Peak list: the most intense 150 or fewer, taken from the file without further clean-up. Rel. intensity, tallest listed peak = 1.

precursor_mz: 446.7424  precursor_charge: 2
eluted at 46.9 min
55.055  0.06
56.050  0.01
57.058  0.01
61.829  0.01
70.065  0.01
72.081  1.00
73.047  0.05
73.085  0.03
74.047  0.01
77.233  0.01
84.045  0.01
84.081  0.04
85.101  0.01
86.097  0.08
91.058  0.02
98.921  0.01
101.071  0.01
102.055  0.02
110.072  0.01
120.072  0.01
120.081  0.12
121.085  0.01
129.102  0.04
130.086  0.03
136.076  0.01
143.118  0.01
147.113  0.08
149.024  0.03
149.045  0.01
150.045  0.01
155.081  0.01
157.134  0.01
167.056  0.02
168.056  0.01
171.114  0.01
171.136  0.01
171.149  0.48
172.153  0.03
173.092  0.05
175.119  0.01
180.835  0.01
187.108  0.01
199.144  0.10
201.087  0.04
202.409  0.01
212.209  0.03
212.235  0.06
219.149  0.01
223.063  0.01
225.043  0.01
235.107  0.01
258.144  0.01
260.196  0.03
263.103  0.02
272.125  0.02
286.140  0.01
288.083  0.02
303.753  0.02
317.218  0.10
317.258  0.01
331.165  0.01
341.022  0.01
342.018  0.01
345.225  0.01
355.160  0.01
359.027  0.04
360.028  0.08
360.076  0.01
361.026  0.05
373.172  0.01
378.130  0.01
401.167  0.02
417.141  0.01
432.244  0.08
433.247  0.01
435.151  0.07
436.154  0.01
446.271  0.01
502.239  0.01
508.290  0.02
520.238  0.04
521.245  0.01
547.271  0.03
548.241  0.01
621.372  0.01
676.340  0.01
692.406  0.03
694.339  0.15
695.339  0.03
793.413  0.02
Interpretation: VVFDDGIK - 99%
Backbone bonds with an ion: 7 of 7
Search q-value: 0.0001
Protein: UspA family (UspA) (FTRO_0041420, A0A3F3HB29)
Species: Fructobacillus tropaeoli
Fragment annotation: V immonium = 72.081 | a2+ = 171.149 | y6+ = 694.339 | F immonium = 120.081 | y3+ = 317.218 | b2+ = 199.144 | y4+ = 432.244 | L/I immonium = 86.097 | y1+ = 147.113 | int FDDG = 435.151 | K-NH3 immonium = 84.081 | y1-H2O+ = 129.102 | y5+ = 547.271 | y6+ iso1 = 695.339 | V immonium iso1 = 73.085 | y1-NH3+ = 130.086 | y2+ = 260.196 | a2+ iso1 = 172.153 | int DDG = 288.083 | y7+ = 793.413 | int DDGI = 401.167 | int FD = 263.103 | int FDD = 378.130 | int GI = 171.114 | int GI-CO = 143.118 | int DGI = 286.140 | int FD-CO = 235.107 | y4+ iso1 = 433.247 | int FDDG iso1 = 436.154 | F immonium iso1 = 121.085

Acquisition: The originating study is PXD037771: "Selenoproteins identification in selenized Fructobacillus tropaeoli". Taxonomy: Fructobacillus tropaeoli. Sample conditions: strain: CRL 2034; material: cell-free extract; medium: MRSf; time: 24 h growth; extract: size-exclusion chromatography selenium peak fraction, trypsin digest. Proteins were cut into peptides with trypsin. Spectra from Q Exactive HF, fragmentation method HCD.